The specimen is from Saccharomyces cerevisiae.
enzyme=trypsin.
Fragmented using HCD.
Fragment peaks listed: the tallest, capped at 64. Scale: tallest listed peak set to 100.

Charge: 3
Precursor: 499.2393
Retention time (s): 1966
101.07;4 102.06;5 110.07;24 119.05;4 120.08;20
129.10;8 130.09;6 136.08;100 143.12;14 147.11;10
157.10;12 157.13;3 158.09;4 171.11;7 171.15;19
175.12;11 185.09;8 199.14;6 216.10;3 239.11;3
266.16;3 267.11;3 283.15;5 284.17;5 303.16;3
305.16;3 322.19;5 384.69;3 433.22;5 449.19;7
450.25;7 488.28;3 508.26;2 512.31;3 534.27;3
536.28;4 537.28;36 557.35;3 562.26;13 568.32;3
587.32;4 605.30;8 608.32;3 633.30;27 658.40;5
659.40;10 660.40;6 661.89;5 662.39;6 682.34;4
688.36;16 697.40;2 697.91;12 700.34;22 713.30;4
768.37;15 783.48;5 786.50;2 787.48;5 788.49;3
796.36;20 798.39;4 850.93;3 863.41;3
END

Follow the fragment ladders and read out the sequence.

In neutral form, the 3+ precursor at m/z 499.2393 has a mass of 1494.696 Da.

The y series is read from the C-terminus and starts from water plus a proton (19.018):
y1 175.12: +156.10 = R
y2 322.19: +147.07 = F
y3 450.25: +128.06 = Q
y4 537.28: +87.03 = S
y5 700.34: +163.06 = Y
y6 863.41: +163.07 = Y
Remainder from the last y ion to MH+: 632.29 = an open gap

The b series is read from the N-terminus and starts from a proton (1.007):
b(n) 433.22: +432.21 = an open gap
b(n) 562.26: +129.04 = E
b(n) 633.30: +71.04 = A
b(n) 796.36: +163.06 = Y

Putting the steps together: (432.21 Da)EAYYSQFR. This is not a full sequence.

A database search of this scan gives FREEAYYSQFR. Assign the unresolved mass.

432.21 Da is FRE, whose residues add up to 432.212.
Total: 1494.689 Da calculated, 1494.696 Da from the precursor.

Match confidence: 99%
Fragment ions: 101.07 (imm(Q)), 102.06 (imm(E)), 120.08 (imm(F)), 136.08 (imm(Y)), 158.09 (y1-NH3), 175.12 (y1), 216.10 (internal-SQ), 305.16 (y2-NH3), 322.19 (y2), 433.22 (b3), 450.25 (y3), 534.27 (a4), 537.28 (y4), 562.26 (b4), 605.30 (a5), 633.30 (b5), 682.34 (y5-H2O), 700.34 (y5), 768.37 (a6), 796.36 (b6), 863.41 (y6)